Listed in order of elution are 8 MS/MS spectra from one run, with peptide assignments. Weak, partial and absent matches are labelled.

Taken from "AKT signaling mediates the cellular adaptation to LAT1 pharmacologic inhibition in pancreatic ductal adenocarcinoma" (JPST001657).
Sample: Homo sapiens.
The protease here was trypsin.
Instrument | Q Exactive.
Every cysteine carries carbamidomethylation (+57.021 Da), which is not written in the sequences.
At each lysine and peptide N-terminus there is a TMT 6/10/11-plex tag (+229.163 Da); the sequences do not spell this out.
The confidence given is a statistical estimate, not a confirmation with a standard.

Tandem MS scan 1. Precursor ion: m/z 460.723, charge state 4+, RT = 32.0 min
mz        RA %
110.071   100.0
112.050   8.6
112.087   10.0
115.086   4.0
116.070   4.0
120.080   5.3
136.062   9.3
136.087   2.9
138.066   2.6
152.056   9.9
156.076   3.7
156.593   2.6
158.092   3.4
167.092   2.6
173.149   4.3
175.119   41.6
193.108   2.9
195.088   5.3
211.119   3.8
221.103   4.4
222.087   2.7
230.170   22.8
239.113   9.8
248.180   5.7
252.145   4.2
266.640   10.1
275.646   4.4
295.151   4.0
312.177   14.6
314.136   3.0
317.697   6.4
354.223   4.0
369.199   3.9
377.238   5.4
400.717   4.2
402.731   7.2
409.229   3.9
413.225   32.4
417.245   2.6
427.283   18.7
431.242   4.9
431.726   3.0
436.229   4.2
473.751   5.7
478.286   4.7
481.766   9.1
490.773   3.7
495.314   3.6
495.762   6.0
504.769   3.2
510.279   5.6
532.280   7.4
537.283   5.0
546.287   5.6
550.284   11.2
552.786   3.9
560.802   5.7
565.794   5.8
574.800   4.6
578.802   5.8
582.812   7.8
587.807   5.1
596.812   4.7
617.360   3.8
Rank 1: FTRTS(ph)GETTHTHR
Probability: 50%
Next best: FTRT(ph)SGETTHTHR 45%
Species: Homo sapiens
Peaks accounted for under the best match: 110.07 = imm. H; 112.09 = imm. R-NH3; 120.08 = imm. F; 156.59 = y2(2+); 158.09 = y1-NH3; 175.12 = y1; 211.12 = int(TH-CO); 221.10 = int(TH-H2O); 230.17 = whole tag; 239.11 = int(TH); 266.64 = y4-H2O(2+); 275.65 = y4(2+); 295.15 = y2-NH3; 312.18 = y2; 317.70 = b3(2+); 377.24 = b1; 402.73 = b5-H3PO4(2+); 413.23 = y3; 431.24 = b6-H3PO4(2+); 436.23 = precursor-H3PO4(4+); 478.29 = b2; 495.76 = b7-H3PO4(2+); 546.29 = b8-H3PO4(2+); 550.28 = y4; 596.81 = b9-H3PO4(2+); 617.36 = b3-NH3

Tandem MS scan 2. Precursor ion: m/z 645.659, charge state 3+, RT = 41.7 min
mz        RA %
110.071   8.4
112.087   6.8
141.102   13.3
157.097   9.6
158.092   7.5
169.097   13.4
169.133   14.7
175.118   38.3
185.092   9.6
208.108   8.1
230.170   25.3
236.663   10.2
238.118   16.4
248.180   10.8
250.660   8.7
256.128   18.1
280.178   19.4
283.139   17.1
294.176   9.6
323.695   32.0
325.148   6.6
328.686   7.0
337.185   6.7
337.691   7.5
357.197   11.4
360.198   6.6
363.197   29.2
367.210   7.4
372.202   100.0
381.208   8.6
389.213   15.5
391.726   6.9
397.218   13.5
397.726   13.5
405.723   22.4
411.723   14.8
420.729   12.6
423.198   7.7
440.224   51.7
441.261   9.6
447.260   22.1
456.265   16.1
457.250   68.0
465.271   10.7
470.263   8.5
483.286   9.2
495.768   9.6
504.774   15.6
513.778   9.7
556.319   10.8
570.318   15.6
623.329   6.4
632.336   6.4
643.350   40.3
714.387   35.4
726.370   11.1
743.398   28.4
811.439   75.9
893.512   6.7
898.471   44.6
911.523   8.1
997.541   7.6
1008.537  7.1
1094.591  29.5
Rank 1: RNSSS(ph)PVSPASVPGQR
Probability: 75%
Next best: RNSS(ph)SPVSPASVPGQR 20%
Species: Homo sapiens
Peaks accounted for under the best match: 112.09 = imm. R-NH3; 141.10 = int(PA-CO); 157.10 = int(SP-CO); 158.09 = y1-NH3; 169.10 = int(PA); 175.12 = y1; 185.09 = int(SP); 230.17 = whole tag; 238.12 = int(SPA-H2O); 250.66 = b2(2+); 256.13 = int(SPA); 283.14 = int(PGQ); 294.18 = b3(2+); 328.69 = b4-H2O(2+); 337.69 = b4(2+); 360.20 = y3; 372.20 = b5-H3PO4(2+); 397.22 = y8-H2O(2+); 420.73 = b6-H3PO4(2+); 440.22 = y4-NH3; 457.25 = y4; 470.26 = b7-H3PO4(2+); 483.29 = b2-NH3; 513.78 = b8-H3PO4(2+); 556.32 = y5; 570.32 = b3-NH3; 643.35 = y6; 714.39 = y7; 726.37 = y15-H3PO4(2+); 743.40 = b5-H3PO4; 811.44 = y8; 898.47 = y9; 997.54 = y10; 1094.59 = y11

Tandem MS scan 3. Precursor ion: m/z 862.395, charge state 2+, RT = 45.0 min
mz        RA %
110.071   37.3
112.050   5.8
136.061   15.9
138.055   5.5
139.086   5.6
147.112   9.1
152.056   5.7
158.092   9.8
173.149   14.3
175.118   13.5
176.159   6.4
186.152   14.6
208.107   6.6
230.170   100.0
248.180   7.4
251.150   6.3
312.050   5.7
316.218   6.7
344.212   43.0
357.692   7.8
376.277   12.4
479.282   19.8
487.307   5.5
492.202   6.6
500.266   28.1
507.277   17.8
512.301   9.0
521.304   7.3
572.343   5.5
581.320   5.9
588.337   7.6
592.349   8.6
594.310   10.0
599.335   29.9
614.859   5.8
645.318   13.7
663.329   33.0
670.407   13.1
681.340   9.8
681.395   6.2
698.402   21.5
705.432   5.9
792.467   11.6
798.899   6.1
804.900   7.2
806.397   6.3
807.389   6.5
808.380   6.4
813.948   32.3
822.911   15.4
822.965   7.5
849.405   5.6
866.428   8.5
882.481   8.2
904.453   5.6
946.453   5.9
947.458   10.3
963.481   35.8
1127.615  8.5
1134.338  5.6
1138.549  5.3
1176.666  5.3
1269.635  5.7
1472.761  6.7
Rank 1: NYSS(ph)PPPCHLSR
Probability: 99%
Molecular formula: C68[13C]4H112N20[15N]O24PS
Matched intensity: 43%
Bonds covered: 6 of 11
Species: Homo sapiens
Peaks accounted for: 110.07 = imm. H; 158.09 = y1-NH3; 175.12 = y1; 230.17 = whole tag; 316.22 = a1; 344.21 = b1; 479.28 = a2; 492.20 = int(PPCH); 507.28 = b2; 594.31 = b3; 663.33 = b4-H3PO4; 849.41 = y7-NH3; 866.43 = y7; 946.45 = y8-NH3; 963.48 = y8

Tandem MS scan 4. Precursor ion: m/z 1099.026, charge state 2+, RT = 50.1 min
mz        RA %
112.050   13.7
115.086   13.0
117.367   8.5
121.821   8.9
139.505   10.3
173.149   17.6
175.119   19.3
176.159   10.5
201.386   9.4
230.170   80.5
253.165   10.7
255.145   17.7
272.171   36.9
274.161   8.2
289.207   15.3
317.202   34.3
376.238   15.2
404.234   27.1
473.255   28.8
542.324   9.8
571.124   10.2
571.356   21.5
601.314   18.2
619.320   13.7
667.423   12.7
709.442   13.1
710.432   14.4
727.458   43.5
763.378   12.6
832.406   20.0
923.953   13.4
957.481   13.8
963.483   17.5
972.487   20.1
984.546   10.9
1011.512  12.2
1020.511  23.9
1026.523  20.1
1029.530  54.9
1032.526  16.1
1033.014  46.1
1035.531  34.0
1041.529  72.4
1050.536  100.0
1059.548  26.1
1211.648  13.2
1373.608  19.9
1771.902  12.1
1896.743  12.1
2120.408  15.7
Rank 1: SSSQSGSGPSS(ph)PDSVLRPR
Probability: 60%
Next best: SSSQSGSGPS(ph)SPDSVLRPR 15%; SSSQSGS(ph)GPSSPDSVLRPR 10%
Species: Homo sapiens
Peaks accounted for under the best match: 175.12 = y1; 230.17 = whole tag; 255.15 = y2-NH3; 272.17 = y2; 289.21 = a1; 317.20 = b1; 376.24 = a2; 404.23 = b2; 473.26 = b3-H2O; 601.31 = b4-H2O; 619.32 = b4; 709.44 = y6-H2O; 710.43 = y6-NH3; 727.46 = y6; 763.38 = b6; 832.41 = b7-H2O

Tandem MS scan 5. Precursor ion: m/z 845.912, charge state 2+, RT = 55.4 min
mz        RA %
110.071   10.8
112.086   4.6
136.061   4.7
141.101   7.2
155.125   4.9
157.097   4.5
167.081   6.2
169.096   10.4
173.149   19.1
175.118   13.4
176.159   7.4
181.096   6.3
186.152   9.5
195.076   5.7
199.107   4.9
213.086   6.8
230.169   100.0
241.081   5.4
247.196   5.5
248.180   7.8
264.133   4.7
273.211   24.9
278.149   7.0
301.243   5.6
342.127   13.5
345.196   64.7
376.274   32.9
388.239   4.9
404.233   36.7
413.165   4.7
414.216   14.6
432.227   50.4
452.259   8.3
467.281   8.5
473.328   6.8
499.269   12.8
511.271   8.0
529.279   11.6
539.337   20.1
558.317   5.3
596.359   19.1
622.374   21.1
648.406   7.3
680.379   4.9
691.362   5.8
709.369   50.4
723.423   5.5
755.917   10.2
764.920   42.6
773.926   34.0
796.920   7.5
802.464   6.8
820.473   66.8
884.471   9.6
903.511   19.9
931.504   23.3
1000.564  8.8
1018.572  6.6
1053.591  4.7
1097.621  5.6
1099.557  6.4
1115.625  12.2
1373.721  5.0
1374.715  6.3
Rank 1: DSPPT(ph)PTM(ox)YK
Probability: 98%
Molecular formula: C66[13C]8H118N13[15N]2O25PS
Matched intensity: 51%
Bonds covered: 6 of 9
Species: Homo sapiens
Peaks accounted for: 230.17 = whole tag; 345.20 = b1; 376.27 = y1; 404.23 = a2; 414.22 = b2-H2O; 432.23 = b2; 511.27 = b3-H2O; 529.28 = b3; 539.34 = y2; 622.37 = y3-CH4SO; 709.37 = b5-H3PO4; 723.42 = y4-CH4SO; 796.92 = precursor-H3PO4(2+); 820.47 = y5-CH4SO; 884.47 = y5

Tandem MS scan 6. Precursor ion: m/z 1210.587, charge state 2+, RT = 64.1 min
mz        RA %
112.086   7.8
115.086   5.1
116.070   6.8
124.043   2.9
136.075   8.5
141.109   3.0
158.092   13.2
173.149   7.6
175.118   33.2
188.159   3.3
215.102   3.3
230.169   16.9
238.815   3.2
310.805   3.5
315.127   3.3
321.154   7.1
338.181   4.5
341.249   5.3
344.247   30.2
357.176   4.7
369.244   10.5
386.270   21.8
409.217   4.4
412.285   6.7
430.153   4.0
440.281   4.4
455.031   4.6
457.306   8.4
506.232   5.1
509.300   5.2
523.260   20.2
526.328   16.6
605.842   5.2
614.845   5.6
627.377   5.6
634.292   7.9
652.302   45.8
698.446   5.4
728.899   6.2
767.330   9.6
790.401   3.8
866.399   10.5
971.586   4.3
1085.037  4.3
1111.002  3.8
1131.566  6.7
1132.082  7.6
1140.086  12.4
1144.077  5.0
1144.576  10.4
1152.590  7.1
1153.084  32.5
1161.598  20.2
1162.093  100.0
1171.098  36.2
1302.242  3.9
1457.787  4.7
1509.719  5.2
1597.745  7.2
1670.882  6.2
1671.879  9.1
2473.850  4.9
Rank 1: RAS(ph)TVSSVTQVEVDENAYR
Probability: 65%
Next best: RAST(ph)VSSVTQVEVDENAYR 15%; RASTVS(ph)SVTQVEVDENAYR 10%
Species: Homo sapiens
Peaks accounted for under the best match: 112.09 = imm. R-NH3; 136.08 = imm. Y; 158.09 = y1-NH3; 175.12 = y1; 230.17 = whole tag; 315.13 = int(ENA); 321.15 = y2-NH3; 338.18 = y2; 357.18 = int(QVE); 386.27 = b1; 409.22 = y3; 430.15 = int(DENA); 440.28 = b2-NH3; 457.31 = b2; 506.23 = y4-NH3; 523.26 = y4; 526.33 = b3-H3PO4; 614.85 = b10-H3PO4(2+); 627.38 = b4-H3PO4; 634.29 = y5-H2O; 652.30 = y5; 728.90 = b12-H3PO4(2+); 767.33 = y6; 866.40 = y7; 1161.60 = precursor-H3PO4(2+); 1509.72 = y13; 1670.88 = b14-H3PO4; 1671.88 = b14-H3PO4+i

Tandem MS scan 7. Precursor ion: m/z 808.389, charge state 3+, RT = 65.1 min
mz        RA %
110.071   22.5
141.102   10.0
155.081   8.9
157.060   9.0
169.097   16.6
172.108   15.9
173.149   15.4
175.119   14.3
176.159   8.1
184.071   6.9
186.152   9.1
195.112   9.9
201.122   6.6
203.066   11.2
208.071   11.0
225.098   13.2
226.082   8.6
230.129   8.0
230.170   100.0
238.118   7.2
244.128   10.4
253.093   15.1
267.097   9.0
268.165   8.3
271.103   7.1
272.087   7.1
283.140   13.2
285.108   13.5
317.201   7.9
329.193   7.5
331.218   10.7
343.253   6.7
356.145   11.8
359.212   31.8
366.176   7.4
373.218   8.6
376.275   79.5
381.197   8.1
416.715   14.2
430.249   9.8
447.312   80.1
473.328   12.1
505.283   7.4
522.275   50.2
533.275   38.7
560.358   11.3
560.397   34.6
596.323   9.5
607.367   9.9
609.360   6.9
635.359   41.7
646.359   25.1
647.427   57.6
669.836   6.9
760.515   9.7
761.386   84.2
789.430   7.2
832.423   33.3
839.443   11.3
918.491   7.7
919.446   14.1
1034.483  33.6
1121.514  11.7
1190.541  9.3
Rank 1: SSELDASDSSSS(ph)SNLSLAK
Probability: 30%
Next best: SSELDASDSS(ph)SSSNLSLAK 25%; SSELDASDSSSSS(ph)NLSLAK 20%; SSELDASDSSS(ph)SSNLSLAK 20%
Species: Homo sapiens
Peaks accounted for under the best match: 201.12 = int(LS); 203.07 = int(SD); 230.17 = whole tag; 317.20 = b1; 376.28 = y1; 447.31 = y2; 505.28 = a3; 533.28 = b3; 560.40 = y3; 646.36 = b4; 647.43 = y4; 760.52 = y5; 761.39 = b5; 832.42 = b6; 919.45 = b7; 1034.48 = b8; 1121.51 = b9; 1190.54 = b10-H2O

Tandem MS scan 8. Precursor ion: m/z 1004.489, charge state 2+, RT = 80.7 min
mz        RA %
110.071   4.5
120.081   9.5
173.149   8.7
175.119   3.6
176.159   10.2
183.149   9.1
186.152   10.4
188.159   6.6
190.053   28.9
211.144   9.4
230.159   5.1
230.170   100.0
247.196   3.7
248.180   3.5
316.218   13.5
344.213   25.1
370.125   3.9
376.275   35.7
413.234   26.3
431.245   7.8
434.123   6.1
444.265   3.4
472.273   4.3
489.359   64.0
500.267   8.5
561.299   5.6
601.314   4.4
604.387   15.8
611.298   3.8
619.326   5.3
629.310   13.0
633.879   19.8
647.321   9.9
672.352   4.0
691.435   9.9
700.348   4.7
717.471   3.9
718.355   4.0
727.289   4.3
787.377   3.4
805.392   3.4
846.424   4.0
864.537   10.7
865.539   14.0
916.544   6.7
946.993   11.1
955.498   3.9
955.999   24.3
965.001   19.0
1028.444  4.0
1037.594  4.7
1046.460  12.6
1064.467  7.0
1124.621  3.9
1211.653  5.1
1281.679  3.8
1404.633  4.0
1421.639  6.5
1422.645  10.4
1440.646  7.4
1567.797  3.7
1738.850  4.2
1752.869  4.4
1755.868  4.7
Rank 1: NSSEASS(ph)GDFLDLK
Probability: 65%
Next best: NSS(ph)EASSGDFLDLK 20%; NSSEAS(ph)SGDFLDLK 10%
Species: Homo sapiens
Peaks accounted for under the best match: 120.08 = imm. F; 230.17 = whole tag; 316.22 = a1; 344.21 = b1; 376.28 = y1; 413.23 = b2-H2O; 431.25 = b2; 489.36 = y2; 500.27 = b3-H2O; 604.39 = y3; 619.33 = a4; 629.31 = b4-H2O; 647.32 = b4; 700.35 = b5-H2O; 717.47 = y4; 718.36 = b5; 787.38 = b6-H2O; 805.39 = b6; 864.54 = y5; 955.50 = precursor-H3PO4(2+); 1046.46 = b9-H3PO4; 1421.64 = b12-H3PO4; 1422.65 = b12-H3PO4+i